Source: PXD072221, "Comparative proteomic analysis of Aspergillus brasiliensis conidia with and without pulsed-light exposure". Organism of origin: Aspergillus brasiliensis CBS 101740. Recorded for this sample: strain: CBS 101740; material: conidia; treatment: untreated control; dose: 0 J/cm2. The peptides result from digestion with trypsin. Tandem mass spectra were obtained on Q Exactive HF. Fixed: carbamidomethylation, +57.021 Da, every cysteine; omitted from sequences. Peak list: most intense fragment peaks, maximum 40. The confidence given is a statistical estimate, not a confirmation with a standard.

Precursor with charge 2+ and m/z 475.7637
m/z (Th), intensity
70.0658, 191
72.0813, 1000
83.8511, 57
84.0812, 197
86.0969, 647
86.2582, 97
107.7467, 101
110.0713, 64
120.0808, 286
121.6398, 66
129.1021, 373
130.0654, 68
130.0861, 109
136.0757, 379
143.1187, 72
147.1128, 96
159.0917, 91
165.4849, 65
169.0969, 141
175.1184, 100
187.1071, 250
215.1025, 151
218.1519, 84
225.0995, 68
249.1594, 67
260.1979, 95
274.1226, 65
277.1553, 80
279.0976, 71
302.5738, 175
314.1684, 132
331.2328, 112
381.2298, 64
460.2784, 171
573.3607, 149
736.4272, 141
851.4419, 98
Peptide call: VDYLEALK
Probability: 99%
Modifications: none; Elemental formula: C44H71N9O14; Monoisotopic mass: 949.5120 Da; Mass error: +0.8 ppm; Matched intensity: 70%; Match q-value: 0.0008; Organism: Aspergillus brasiliensis
Labelled peaks:
immonium V: 72.0813
immonium K-NH3: 84.0812
immonium L/I: 86.0969
y1-H2O: 129.1021
y1-NH3: 130.0861
immonium Y: 136.0757
y1: 147.1128
a2: 187.1071
b2: 215.1025
internal YL-CO: 249.1594
y2: 260.1979
internal YL: 277.1553
internal DY: 279.0976
internal LEA: 314.1684
y3: 331.2328
y4: 460.2784
y5: 573.3607
y6: 736.4272
y7: 851.4419